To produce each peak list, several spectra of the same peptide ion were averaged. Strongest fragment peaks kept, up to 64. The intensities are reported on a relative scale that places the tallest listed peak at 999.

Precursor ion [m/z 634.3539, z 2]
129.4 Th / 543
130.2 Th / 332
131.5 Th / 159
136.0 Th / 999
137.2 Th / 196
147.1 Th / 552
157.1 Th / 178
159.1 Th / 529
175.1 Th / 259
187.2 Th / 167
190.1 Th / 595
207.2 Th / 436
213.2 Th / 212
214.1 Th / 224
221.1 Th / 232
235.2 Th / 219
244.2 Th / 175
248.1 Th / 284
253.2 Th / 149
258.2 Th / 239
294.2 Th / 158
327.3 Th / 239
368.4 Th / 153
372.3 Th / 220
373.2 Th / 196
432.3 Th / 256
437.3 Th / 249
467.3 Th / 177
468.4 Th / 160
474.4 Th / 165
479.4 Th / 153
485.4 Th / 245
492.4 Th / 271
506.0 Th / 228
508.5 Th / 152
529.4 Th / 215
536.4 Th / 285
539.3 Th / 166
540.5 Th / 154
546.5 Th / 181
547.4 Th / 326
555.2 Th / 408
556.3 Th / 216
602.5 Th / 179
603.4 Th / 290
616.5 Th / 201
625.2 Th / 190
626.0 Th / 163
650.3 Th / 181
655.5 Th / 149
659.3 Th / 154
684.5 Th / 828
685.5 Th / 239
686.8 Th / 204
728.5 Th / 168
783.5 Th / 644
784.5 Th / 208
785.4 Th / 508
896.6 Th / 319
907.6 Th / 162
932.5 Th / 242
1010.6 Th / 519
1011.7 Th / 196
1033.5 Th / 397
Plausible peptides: {"SAVNLVHDALTK": "99%"}
Modified residues: none | Molecular formula: C55H94N16O18 | Share of listed intensity explained: 38% | Bond coverage: 10 of 11 | Residues whose order the peaks leave open: S1-A2
Peaks accounted for:
147.1 y1
248.1 y2
432.3 y4
547.4 y5
684.5 y6
783.5 y7
896.6 y8
1010.6 y9
506.0 y9^2
555.2 y10^2
159.1 b2
258.2 b3
372.3 b4
485.4 b5
907.6 b9
529.4 y5-18
467.3 b5-18
685.5 y6 isotope
784.5 y7 isotope
1011.7 y9 isotope

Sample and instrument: Sample source (organism): Zea mays. The peptide ions were fragmented by HCD. Low-resolution MS/MS; allow 0.5 m/z on fragment masses.